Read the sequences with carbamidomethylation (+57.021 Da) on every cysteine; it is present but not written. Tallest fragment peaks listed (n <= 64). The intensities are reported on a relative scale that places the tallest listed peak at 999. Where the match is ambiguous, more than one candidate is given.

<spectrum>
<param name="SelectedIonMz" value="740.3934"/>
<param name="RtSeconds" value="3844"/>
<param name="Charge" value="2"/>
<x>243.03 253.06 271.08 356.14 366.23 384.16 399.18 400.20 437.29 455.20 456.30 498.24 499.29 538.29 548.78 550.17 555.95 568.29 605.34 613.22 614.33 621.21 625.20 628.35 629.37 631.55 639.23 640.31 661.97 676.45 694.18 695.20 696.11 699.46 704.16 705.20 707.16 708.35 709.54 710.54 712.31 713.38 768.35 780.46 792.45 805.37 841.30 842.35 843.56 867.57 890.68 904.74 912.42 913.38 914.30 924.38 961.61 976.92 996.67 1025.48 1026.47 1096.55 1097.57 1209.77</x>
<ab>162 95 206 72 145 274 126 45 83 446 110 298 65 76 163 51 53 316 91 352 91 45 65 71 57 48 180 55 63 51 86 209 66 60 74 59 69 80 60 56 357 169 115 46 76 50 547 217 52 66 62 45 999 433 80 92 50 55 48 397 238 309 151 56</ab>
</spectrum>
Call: [+42.0106]-DLLALAEVDVSHR
Confidence: probable
Elemental formula: C64H106N18O22; Theoretical neutral mass: 1478.7729 Da; Precursor mass error: -0.4 ppm; Protein: Importin N-terminal domain-containing protein (TCDM_07317, V5BAA2); Protein positions: 287-299; Order taken from the database: S11-R13
Peak labels: 399.18: y3 | 498.24: y4 | 613.22: y5 | 712.31: y6 | 841.30: y7 | 912.42: y8 | 1025.48: y9 | 1096.55: y10 | 548.78: y10^2 | 605.34: y11^2 | 661.97: y12^2 | 271.08: b2 | 384.16: b3 | 455.20: b4 | 568.29: b5 | 639.23: b6 | 768.35: b7 | 867.57: b8 | 695.20: y6-NH3 | 253.06: b2-H2O | 366.23: b3-H2O | 437.29: b4-H2O | 550.17: b5-H2O | 621.21: b6-H2O | 243.03: a2 | 356.14: a3 | 400.20: y3 M+1 | 456.30: b4 M+1 | 499.29: y4 M+1 | 614.33: y5 M+1 | 640.31: b6 M+1 | 696.11: y6-NH3 M+1 | 713.38: y6 M+1 | 842.35: y7 M+1 | 913.38: y8 M+1 | 1026.47: y9 M+1 | 1097.57: y10 M+1

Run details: The origin of the sample is Trypanosoma cruzi Dm28c. Conditions of this sample: strain: Dm28c; treatment: pull-down bait TcSub2. The protein sample was treated with trypsin for digestion. The instrument in this experiment was LTQ Orbitrap XL ETD. The fragment scans are low resolution (about ±0.5 m/z).